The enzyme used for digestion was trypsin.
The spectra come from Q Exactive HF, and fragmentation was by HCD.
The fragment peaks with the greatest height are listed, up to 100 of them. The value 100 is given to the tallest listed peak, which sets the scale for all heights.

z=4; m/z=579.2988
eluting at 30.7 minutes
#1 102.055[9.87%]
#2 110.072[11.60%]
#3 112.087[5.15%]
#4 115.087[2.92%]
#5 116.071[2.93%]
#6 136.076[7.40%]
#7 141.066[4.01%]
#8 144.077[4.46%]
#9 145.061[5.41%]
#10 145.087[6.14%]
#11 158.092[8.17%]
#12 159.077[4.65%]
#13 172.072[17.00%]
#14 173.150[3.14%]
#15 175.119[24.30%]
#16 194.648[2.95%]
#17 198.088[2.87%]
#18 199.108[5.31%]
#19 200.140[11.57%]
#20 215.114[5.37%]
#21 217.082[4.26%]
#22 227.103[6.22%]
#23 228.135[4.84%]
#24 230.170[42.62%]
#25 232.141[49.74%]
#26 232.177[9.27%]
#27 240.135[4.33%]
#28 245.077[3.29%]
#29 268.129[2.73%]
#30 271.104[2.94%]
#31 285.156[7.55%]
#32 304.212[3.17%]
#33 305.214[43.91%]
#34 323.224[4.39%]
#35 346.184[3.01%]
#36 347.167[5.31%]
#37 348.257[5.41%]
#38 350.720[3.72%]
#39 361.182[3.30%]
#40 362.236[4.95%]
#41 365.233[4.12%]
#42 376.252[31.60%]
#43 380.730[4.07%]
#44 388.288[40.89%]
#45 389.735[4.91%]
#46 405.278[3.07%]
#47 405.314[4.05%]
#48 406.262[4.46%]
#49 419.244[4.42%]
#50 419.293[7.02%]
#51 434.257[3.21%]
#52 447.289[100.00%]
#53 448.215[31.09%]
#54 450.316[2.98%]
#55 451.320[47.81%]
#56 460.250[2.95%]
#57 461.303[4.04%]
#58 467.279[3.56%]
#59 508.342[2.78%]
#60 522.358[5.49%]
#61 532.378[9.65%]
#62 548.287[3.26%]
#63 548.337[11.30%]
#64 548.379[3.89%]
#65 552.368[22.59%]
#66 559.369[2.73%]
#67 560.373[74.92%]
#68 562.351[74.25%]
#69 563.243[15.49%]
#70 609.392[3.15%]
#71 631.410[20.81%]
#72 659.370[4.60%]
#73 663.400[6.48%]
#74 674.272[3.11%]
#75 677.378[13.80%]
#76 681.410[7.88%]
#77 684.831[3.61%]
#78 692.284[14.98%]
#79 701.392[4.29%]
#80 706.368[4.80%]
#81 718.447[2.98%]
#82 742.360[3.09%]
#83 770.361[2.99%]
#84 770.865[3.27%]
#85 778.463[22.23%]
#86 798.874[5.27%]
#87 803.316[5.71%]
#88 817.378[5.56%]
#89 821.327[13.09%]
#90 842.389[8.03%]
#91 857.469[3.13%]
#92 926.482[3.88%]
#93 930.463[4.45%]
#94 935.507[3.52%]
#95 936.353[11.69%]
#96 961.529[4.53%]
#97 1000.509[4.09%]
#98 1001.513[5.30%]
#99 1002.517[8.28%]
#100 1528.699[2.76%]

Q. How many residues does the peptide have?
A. A total of 17 residues.

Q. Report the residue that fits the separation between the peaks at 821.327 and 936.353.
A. Gap: 115.026 | Match: aspartate (D) | Residue mass: 115.027

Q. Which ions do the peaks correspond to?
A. y1 (175.119), y2 (232.141), y3 (361.182), y4 (448.215), y5 (563.243), y6 (692.284), y7 (821.327), y8 (936.353), y9++ (684.831), y11++ (770.361), y12++ (798.874), y13++ (842.389), b1 (376.252), b2 (447.289), b3 (560.373), b4 (631.410), b5 (718.447), y1-NH3 (158.092), y2-NH3 (215.114), y6-H2O (674.272), y7-H2O (803.316), b9-NH3++ (681.410), a1 (348.257), a2 (419.293), a3 (532.378), AS-H2O internal (141.066), GN-CO internal (144.077), SG internal (145.061), AS internal (159.077), GN internal (172.072), SE internal (217.082), DE internal (245.077), K[TMTpro]D internal (548.337), K[TMTpro]DE-H2O internal (659.370), K[TMTpro]DE internal (677.378), imm. E (102.055), imm. R-NH3 (112.087), tag ion (305.214), y11++ 13C (770.865)

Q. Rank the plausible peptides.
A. [TMTpro]-AALASGGNK[TMTpro]DEEDSEGR
Confidence: near certain, 99%

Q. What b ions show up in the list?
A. b1, b2, b3, b4 and b5.

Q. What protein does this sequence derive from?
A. Ankyrin repeat domain-containing protein 2A (AKR2A, Q9SAR5), residues 236 to 252 (shared; other genes: 5).

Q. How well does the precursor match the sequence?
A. Theory gives m/z 579.2996; the error is then -1.4 ppm.

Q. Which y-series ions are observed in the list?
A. y1, y2, y3, y4, y5, y6, y7, y8, y9, y11, y12 and y13.